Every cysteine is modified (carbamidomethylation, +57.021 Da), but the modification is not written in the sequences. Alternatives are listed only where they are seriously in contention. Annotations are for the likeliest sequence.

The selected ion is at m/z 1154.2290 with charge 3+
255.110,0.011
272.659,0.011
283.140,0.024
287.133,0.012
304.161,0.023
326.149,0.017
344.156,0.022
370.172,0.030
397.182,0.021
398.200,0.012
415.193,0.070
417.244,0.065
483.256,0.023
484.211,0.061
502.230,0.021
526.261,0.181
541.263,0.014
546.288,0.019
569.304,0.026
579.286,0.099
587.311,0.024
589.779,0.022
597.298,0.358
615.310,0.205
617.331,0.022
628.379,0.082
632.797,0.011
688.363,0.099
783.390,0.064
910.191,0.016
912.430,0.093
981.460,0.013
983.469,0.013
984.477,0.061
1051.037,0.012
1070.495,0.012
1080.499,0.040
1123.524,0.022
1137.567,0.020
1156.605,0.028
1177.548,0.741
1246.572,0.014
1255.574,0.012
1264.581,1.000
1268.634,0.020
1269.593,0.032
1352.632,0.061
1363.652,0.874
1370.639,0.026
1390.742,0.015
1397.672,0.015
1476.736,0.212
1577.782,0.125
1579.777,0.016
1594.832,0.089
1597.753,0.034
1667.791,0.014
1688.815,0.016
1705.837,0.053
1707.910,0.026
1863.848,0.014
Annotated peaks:
y2 +ER 304.16
y3 +L 417.24
y4 +E 546.29
y5 +A 617.33
y6 +A 688.36
y9 +YND 1080.50
y10 +P 1177.55
y11 +S 1264.58
y11 2+ 632.80
y12 +V 1363.65
y13 +I 1476.74
y14 +T 1577.78
y15 +Q 1705.84
b5 344.16
b6 +A 415.19
b7 +S 502.23
b8 +L 615.31
b10 +PA 783.39
b15 1268.63
b16 +E 1397.67
b18 +EA 1597.75
y2-NH3 287.13
y11-H2O 1246.57
y15-NH3 1688.82
b4-H2O 255.11
b5-H2O 326.15
b6-H2O 397.18
b7-H2O 484.21
b8-H2O 597.30
b12-H2O 981.46
b14-H2O 1137.57
b18-H2O 1579.78
a8 587.31
internal PASEGV 541.26
Sequence: AGSGAASLPASEGVLEEASAQTIVSPYNDAAELER, probability 0.99
Mods: none | Molecular formula: C146H234N40O57 | Calculated monoisotopic mass: 3459.6642 Da | Bonds covered: 20 of 34 | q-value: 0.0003 | Protein: Glutamate-1-semialdehyde 2,1-aminomutase (hemL2, A0A060HNL0) | Protein positions: 163-197 | Protein's organism: Nitrososphaera viennensis | Observed mass: 3459.665 Da | Residues the ladder does not order: A1-A5, P9-A10, S11-L15, E17-A18, S19-A20, Y27-D29, E34-R35

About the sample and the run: Source organism: Nitrososphaera viennensis EN76. Experimental condition: strain: EN76; material: cells; treatment: copper limitation (TETA chelator); time: 13 days; extract: TRIzol protein extract. The proteins had been digested by trypsin. Analysis was carried out on Q Exactive Plus. Note that fragments of known charge are reported as if singly charged.